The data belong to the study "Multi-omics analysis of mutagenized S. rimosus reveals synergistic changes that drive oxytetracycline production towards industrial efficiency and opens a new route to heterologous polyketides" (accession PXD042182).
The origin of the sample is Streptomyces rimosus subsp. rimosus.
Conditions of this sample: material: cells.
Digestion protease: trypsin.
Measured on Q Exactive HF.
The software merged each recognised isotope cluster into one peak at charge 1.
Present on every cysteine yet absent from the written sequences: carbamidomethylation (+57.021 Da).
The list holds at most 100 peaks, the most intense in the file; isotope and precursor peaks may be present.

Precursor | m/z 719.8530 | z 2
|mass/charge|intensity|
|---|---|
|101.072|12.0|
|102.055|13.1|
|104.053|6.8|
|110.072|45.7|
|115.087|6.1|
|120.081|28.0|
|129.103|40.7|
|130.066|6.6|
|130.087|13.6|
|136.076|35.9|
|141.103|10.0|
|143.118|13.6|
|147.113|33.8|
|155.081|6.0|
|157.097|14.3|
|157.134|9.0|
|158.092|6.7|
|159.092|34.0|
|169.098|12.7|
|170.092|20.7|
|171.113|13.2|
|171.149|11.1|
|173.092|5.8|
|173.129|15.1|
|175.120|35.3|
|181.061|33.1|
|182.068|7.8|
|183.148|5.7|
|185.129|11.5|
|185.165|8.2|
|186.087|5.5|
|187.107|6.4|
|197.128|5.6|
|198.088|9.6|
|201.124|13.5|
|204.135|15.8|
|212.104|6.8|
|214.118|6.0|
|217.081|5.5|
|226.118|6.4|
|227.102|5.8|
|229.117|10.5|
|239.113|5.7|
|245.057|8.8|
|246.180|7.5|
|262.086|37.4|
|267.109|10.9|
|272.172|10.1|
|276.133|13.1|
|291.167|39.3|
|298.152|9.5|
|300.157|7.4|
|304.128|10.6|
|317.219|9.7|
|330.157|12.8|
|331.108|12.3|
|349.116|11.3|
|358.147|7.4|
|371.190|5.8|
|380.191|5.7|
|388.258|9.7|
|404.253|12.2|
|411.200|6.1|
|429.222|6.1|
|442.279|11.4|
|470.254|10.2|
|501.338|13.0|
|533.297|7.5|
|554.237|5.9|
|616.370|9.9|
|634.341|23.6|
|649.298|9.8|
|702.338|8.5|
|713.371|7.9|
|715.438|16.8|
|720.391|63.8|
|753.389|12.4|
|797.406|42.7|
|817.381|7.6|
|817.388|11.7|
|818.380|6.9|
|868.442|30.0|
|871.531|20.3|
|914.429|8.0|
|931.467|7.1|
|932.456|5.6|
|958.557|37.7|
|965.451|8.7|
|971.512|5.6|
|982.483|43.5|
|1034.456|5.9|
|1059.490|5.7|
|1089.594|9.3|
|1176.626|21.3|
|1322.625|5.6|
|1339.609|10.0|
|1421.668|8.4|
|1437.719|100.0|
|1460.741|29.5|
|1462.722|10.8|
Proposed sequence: VGGGWNAYTEISGK
Confidence: 0.99
Modifications: none
Molecular formula: C64H95N17O21
Theoretical neutral mass: 1437.6888 Da
Explained intensity: 28%
Backbone bonds with an ion: 11 of 13
Protein: FG-GAP repeat protein (SRIMR7_08830, A0ABY3YWD1)
Location: 202-215
Neutral mass: 1437.691 Da
Residues the ladder does not order: V1-G2, G4-W5
Explained peaks: 982.48 -> y9+; 797.41 -> y7+; 129.10 -> a2+; 291.17 -> y3+; 136.08 -> Imm-Y; 159.09 -> Imm-W; 147.11 -> y1+; 868.44 -> y8+; 634.34 -> y6+; 204.14 -> y2+; 157.10 -> b2+; 130.09 -> y1-NH3+; 102.06 -> Imm-E; 404.25 -> y4+; 965.45 -> y9-NH3+; 533.30 -> y5+; 187.11 -> y2-NH3+; 214.12 -> b3+; 554.24 -> b6-NH3+